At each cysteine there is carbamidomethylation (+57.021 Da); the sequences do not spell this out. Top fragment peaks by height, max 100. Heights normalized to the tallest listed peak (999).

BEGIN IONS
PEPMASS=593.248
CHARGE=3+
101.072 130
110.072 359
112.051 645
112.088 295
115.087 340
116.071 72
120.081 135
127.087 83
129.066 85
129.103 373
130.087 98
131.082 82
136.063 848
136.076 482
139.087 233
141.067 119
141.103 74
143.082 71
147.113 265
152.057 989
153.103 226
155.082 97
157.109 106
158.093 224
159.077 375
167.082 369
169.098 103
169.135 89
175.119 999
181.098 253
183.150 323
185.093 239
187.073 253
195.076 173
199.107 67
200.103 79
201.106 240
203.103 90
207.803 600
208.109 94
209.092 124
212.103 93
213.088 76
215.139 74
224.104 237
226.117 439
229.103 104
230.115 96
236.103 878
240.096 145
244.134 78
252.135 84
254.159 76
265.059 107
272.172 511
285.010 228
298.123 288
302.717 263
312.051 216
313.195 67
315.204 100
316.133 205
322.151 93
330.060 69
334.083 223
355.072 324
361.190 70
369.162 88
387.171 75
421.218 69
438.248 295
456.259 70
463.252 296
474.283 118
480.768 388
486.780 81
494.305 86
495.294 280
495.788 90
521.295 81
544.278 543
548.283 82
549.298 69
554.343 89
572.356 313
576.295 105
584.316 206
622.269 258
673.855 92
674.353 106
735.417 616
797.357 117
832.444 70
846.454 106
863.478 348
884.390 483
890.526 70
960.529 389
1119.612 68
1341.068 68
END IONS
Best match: S(ph)PS(ph)PMSAPQYTRPAK (probable)
Intensity explained: 22%
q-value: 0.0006
Protein: Uncharacterized protein (NCU05265, Q7S8C0)
Residues: 487-501
Neutral mass: 1776.722 Da
Residues the ladder does not order: S1-P2, P4-A7, T11-R12, P13-A14
Peak annotations: 101.072 immonium Q, 112.088 immonium R-NH3, 129.103 y1-H2O, 130.087 y1-NH3, 136.076 immonium Y, 147.113 y1, 167.082 b2-H3PO4, 265.059 b2, 315.204 y3, 334.083 b3-H3PO4, 480.768 y8^2, 554.343 y5-H2O, 572.356 y5, 673.855 y12^2, 674.353 y12^2+i, 735.417 y6, 797.357 y14-NH3^2, 846.454 y7-NH3, 863.478 y7, 960.529 y8

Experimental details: Biological source: Neurospora crassa. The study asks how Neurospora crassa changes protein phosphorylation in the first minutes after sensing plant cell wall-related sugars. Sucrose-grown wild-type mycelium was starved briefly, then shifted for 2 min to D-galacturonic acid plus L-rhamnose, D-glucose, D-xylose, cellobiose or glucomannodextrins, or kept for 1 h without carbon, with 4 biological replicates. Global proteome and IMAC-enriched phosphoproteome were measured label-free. Sample conditions: strain: FGSC 2489; genotype: wild type; medium: Vogel's salts, pre-grown on 2% sucrose; treatment: glucomannodextrins; dose: 2 mM; time: 2 minute; extract: IMAC phosphopeptide enrichment. For digestion, trypsin was used. Instrument: Q Exactive.